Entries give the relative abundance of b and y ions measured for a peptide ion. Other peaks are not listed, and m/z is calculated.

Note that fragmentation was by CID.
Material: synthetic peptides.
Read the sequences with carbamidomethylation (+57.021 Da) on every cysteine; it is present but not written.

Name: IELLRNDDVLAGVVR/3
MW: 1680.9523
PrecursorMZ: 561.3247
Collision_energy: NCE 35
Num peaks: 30
215.642 4 y4 2+
243.134 8 b2
251.161 2 y5 2+
274.187 4 y2
307.703 10 y6 2+
356.218 2 b3
357.237 2 y7 2+
373.256 7 y3
427.740 3 b7 2+
430.277 100 y4
469.302 5 b4
485.254 16 b8 2+
501.314 80 y5
534.788 67 b9 2+
591.330 34 b10 2+
607.336 7 y11 2+
614.398 50 y6
625.403 2 b5
626.848 36 b11 2+
655.359 11 b12 2+
663.878 7 y12 2+
704.893 6 b13 2+
713.467 5 y7
720.420 41 y13 2+
754.428 2 b14 2+
784.941 9 y14 2+
828.494 1 y8
969.500 7 b8
1068.568 28 b9
1181.652 1 b10

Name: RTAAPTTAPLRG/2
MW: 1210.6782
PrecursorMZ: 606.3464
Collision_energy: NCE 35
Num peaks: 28
232.140 1 y2
258.156 1 b2
299.669 2 b6 2+
329.193 5 b3
345.224 4 y3
350.193 18 b7 2+
358.208 2 y7 2+
385.711 3 b8 2+
400.230 12 b4
406.735 4 y8 2+
434.238 8 b9 2+
442.277 13 y4
477.772 5 y10 2+
490.780 62 b10 2+
497.283 11 b5
513.314 15 y5
528.296 9 y11 2+
568.830 100 b11 2+
614.362 8 y6
699.378 9 b7
715.410 5 y7
770.416 65 b8
812.462 33 y8
867.468 3 b9
883.500 9 y9
954.537 20 y10
980.552 11 b10
1055.584 35 y11

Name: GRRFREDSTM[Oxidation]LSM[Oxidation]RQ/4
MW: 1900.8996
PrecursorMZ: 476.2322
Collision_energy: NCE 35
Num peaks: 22
259.153 2 b4 2+
268.153 2 b6 3+
303.178 2 y2
306.495 46 b7 3+
325.668 3 y5 2+
335.506 2 b8 3+
337.204 3 b5 2+
369.188 7 b9 3+
399.186 2 y6 2+
418.200 47 b10 3+
450.213 20 y3
455.895 100 b11 3+
459.239 7 b7 2+
462.543 3 y11 3+
484.905 10 b12 3+
537.245 19 y4
553.279 2 b9 2+
585.951 3 b14 3+
626.796 10 b10 2+
650.329 10 y5
683.338 3 b11 2+
985.444 3 y8

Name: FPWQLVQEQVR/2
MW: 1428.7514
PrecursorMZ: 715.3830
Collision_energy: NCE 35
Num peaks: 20
245.128 5 b2
274.187 4 y2
402.246 13 y3
431.208 12 b3
531.289 30 y4
559.266 17 b4
593.322 23 y9 2+
641.849 67 y10 2+
659.347 66 y5
672.350 17 b5
758.416 87 y6
771.419 17 b6
871.500 100 y7
899.477 8 b7
999.558 54 y8
1028.520 6 b8
1156.579 4 b9
1185.637 39 y9
1255.647 6 b10
1282.690 1 y10

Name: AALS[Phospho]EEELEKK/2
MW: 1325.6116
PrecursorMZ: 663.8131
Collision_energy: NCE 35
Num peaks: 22
256.166 13 b3
275.208 83 y2
323.692 2 y5 2+
388.213 4 y6 2+
404.250 26 y3
423.164 6 b4
452.735 4 y7 2+
517.334 47 y4
536.234 33 y8 2+
552.207 9 b5
592.776 25 y9 2+
628.294 36 y10 2+
646.377 100 y5
681.249 5 b6
775.420 50 y6
810.292 12 b7
904.462 49 y7
923.376 5 b8
1052.418 21 b9
1071.461 29 y8
1180.513 17 b10
1184.545 4 y9

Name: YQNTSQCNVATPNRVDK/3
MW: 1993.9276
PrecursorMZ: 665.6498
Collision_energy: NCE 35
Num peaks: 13
292.129 11 b2
364.706 1 y6 2+
406.172 1 b3
507.220 1 b4
637.320 3 y11 2+
701.349 3 y12 2+
728.405 2 y6
744.865 14 y13 2+
795.389 14 y14 2+
829.453 1 y7
852.410 100 y15 2+
900.490 2 y8
916.439 3 y16 2+

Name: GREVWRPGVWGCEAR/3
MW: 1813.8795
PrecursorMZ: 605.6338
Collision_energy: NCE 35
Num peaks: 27
175.119 1 y1
214.130 2 b2
246.156 26 y2
343.172 2 b3
375.199 1 y3
392.714 11 b6 2+
442.241 3 b4
469.751 1 b8 2+
516.240 4 y9 2+
519.286 4 b9 2+
535.229 2 y4
592.251 11 y5
594.291 11 y10 2+
612.325 1 b10 2+
628.320 4 b5
640.836 3 b11 2+
687.330 7 y11 2+
720.851 5 b12 2+
736.864 14 y12 2+
778.330 14 y6
784.421 4 b6
785.373 100 b13 2+
801.386 22 y13 2+
820.891 14 b14 2+
877.398 2 y7
934.420 1 y8
1031.473 11 y9

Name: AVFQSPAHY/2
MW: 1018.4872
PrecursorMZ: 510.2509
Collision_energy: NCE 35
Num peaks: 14
171.113 6 b2
182.081 2 y1
318.181 7 b3
319.140 2 y2
419.714 5 b8 2+
425.198 100 y7 2+
446.240 11 b4
474.732 2 y8 2+
487.230 20 y4
533.272 9 b5
574.262 37 y5
702.321 15 y6
838.421 3 b8
849.389 29 y7